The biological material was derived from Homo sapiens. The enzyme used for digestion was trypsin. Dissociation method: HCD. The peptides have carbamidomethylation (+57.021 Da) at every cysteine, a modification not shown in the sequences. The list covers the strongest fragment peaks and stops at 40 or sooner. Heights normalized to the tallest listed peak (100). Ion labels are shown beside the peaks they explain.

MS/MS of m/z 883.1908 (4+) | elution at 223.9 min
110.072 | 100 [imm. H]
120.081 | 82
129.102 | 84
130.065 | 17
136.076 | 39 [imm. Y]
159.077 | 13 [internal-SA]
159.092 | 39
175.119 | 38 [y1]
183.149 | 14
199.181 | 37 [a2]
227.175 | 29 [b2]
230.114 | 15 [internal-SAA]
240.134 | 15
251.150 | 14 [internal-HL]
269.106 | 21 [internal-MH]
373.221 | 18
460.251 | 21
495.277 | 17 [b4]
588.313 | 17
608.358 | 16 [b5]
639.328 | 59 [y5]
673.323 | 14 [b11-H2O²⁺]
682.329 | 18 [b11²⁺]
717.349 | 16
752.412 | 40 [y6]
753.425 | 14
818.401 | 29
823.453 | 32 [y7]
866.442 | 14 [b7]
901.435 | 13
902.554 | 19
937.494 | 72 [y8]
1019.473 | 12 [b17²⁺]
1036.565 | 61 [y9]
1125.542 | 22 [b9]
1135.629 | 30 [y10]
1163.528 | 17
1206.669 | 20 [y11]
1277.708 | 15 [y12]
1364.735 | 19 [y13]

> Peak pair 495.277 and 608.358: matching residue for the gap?
Gap of 113.081 observed, consistent with residue mass 113.084 for leucine or isoleucine (L/I).

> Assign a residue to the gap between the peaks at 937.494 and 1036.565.
A difference of 99.071 is observed; it matches valine (V), residue mass 99.068.

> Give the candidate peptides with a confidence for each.
LLMHLEEMQHTISTDEEKSAAVVNAIGLYMR
Probability: 0.99

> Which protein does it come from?
Rho guanine nucleotide exchange factor 1 (ARHGEF1, Q92888), residues 197 to 227.